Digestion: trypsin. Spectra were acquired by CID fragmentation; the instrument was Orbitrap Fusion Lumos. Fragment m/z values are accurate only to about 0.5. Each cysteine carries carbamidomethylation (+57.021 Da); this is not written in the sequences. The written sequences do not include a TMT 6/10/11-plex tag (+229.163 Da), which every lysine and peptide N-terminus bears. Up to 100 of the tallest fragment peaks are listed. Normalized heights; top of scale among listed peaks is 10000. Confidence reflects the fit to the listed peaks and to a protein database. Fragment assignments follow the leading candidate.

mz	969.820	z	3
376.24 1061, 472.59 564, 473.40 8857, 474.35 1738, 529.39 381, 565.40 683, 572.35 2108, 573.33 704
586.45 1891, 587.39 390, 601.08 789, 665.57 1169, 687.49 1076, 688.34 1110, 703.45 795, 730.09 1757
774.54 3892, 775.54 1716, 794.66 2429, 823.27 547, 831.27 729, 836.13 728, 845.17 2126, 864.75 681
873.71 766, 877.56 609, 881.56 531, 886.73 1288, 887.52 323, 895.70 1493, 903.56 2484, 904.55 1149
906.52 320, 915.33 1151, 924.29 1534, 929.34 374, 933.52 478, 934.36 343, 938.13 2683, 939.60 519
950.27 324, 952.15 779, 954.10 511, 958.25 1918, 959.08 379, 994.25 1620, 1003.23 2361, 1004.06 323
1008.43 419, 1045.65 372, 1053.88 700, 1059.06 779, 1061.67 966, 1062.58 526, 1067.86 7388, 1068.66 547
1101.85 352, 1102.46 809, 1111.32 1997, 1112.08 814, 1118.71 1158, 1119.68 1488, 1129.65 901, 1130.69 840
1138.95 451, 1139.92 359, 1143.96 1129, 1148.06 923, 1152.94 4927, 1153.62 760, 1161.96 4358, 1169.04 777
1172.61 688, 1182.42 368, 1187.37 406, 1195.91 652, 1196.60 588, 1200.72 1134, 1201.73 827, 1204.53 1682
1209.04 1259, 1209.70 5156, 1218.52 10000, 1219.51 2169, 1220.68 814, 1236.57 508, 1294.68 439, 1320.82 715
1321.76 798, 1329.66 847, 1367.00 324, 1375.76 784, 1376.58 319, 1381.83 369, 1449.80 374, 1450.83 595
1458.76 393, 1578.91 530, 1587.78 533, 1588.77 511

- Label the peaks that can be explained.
  376.24 → y1 +K
473.40 → y2 +P
586.45 → y3 +L
687.49 → y4 +T
774.54 → y5 +S
903.56 → y6 +E
1061.67 → y8 +SA
1118.71 → y9 +G
1320.82 → y11 +TT
1449.80 → y12 +E
1578.91 → y13 +E
939.60 → y16²⁺ +VAE
572.35 → b3 +RAD
933.52 → b6 +NCS
1129.65 → b8 +PV
565.40 → b8²⁺
1200.72 → b9 +A
1329.66 → b10 +E
665.57 → b10²⁺
1458.76 → b11 +E
730.09 → b11²⁺
1587.78 → b12 +E
794.66 → b12²⁺
845.17 → b13²⁺ +T
895.70 → b14²⁺ +T
924.29 → b15²⁺ +G
1003.23 → b17²⁺ +SA
1067.86 → b18²⁺ +E
1161.96 → b20²⁺ +ST
1218.52 → b21²⁺ +L
1209.04 → b21-H2O²⁺
1172.61 → a9
1111.32 → b19²⁺ or y19²⁺
1152.94 → b20-H2O²⁺ or b20-NH3²⁺
474.35 → y2+i
573.33 → b3+i
587.39 → y3+i
775.54 → y5+i
904.55 → y6+i
934.36 → b6+i
1062.58 → y8+i
1588.77 → b12+i

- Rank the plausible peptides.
  1. RADNCSPVAEEETTGSAESTLPK (firm, 99%)

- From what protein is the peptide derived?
  Protein TANC1 (TANC1, Q9C0D5), residues 265 to 287.

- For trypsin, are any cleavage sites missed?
  Yes, 1: after R1.

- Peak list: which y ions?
  y1, y2, y3, y4, y5, y6, y8, y9, y11, y12, y13 and y16.